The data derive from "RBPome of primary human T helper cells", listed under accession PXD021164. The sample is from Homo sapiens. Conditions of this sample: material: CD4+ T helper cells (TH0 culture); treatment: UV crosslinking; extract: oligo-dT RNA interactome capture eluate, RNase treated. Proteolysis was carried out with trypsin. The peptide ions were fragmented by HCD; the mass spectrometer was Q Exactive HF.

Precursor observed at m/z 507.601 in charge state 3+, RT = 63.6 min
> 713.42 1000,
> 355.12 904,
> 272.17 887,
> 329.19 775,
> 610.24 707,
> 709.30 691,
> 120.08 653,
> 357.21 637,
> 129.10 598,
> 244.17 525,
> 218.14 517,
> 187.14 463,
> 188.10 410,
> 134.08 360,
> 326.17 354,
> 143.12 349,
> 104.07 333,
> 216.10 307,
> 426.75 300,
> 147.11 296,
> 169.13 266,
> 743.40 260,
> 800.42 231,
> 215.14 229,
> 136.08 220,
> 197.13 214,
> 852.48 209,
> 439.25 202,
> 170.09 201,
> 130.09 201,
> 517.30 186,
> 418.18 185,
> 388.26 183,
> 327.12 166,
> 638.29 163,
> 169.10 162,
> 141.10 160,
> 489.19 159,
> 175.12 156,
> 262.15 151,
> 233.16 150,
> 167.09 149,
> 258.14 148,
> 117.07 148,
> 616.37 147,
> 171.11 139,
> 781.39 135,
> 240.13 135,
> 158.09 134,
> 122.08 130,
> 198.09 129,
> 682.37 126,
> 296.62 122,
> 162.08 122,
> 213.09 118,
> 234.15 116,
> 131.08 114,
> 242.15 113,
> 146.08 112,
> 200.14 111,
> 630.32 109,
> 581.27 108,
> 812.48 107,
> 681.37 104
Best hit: H[Carbamidomethyl]C[Carbamidomethyl]PSAVVPVELQK
Posterior probability: 65%
Alternatives: [Carbamidomethyl]-HC[Carbamidomethyl]PSAVVPVELQK (confidence 20%)
The site of the modification is ambiguous.
Protein: Constitutive coactivator of PPAR-gamma-like protein 1 (FAM120A, Q9NZB2) | Residues: 13-25 | Protein's organism: Homo sapiens | Precursor neutral mass: 1519.781 Da
Annotated peaks (first sequence): y1-H2O at 129.10, y1-NH3 at 130.09, y1 at 147.11, a1 at 167.09, y2-NH3 at 258.14, b5-H2O^2 at 296.62, int PVE at 326.17, a2 at 327.12, b2 at 355.12, y6^2 at 357.21, y3 at 388.26, int PVEL at 439.25, y4 at 517.30, b5 at 610.24, y5 at 616.37, b6 at 709.30, y6 at 713.42, y7 at 812.48